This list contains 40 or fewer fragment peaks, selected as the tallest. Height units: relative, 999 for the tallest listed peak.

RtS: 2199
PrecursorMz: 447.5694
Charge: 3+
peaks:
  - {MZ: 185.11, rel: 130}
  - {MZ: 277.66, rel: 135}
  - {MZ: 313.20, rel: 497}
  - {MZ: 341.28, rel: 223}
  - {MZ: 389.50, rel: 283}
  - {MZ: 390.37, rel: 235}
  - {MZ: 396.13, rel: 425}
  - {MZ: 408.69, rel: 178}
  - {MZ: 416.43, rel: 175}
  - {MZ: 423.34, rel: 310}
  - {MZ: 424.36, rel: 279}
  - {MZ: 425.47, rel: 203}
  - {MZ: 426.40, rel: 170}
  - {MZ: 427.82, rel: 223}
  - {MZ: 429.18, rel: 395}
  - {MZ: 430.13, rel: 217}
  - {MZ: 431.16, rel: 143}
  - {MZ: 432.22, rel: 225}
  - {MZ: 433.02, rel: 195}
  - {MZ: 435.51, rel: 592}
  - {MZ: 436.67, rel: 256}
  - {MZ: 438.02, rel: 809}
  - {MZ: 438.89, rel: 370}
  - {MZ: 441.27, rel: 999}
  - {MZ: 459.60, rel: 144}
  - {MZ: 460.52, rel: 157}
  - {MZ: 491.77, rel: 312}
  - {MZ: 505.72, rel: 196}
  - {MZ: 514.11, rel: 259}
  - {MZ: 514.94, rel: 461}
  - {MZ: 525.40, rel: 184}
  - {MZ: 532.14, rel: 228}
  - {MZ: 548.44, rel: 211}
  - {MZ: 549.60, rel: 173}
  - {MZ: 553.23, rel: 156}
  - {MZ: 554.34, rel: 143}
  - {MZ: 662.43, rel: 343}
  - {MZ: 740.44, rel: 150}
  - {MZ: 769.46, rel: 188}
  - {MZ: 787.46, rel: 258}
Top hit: FTK(+8)EDASIQGAR(+10) (confidence 0.80)
What each peak is: y1 185.11 | y3 313.20 | y4 441.27 | y5^2 277.66 | b4 514.11 | b7 787.46 | b9^2 514.94 | y4-H2O 423.34 | b9-H2O^2 505.72

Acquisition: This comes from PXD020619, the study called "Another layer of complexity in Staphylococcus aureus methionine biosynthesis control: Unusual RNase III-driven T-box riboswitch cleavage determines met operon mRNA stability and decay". Source species: Staphylococcus aureus subsp. aureus str. Newman. Digestion enzyme: trypsin. Fragmentation method: CID. Low-resolution MS/MS; allow 0.5 m/z on fragment masses.